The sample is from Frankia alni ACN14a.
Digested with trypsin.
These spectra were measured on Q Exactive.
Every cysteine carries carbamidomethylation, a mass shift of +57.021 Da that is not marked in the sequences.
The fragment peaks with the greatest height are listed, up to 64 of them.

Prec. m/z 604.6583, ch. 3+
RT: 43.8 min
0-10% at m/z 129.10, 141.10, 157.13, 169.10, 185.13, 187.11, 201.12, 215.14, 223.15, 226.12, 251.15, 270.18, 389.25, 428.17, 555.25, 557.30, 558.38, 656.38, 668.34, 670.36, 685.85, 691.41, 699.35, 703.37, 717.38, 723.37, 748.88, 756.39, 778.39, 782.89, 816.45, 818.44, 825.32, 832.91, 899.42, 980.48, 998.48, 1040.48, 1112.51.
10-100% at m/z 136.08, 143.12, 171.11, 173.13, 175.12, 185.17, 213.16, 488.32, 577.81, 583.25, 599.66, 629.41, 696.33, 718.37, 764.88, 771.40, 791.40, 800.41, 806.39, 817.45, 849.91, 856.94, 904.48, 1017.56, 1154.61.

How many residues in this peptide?
Number of residues: 17.

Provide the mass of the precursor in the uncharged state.
1810.953 Da, obtained as 3 × (m/z − 1.00728).

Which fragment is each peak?
- 175.12: y1
- 389.25: y3
- 488.32: y4
- 718.37: y6
- 817.45: y7
- 904.48: y8
- 1017.56: y9
- 1154.61: y10
- 577.81: y10^2
- 685.85: y12^2
- 764.88: y14^2
- 800.41: y15^2
- 856.94: y16^2
- 213.16: b2
- 791.40: y15-18^2
- 185.17: a2
- 157.13: int(LA-28)
- 169.10: int(SV-18)
- 173.13: int(LS-28)
- 185.13: int(LA)
- 187.11: int(SV)
- 201.12: int(LS)
- 215.14: int(LT)
- 223.15: int(HL-28)
- 251.15: int(HL)

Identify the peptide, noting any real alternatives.
  VLAGTSEHLSVDDVLTR	strong

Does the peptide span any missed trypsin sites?
Missed cleavages: none.

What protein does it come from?
Iron uptake regulatory protein (FRAAL2798, Q0RM10), residues 53 to 69.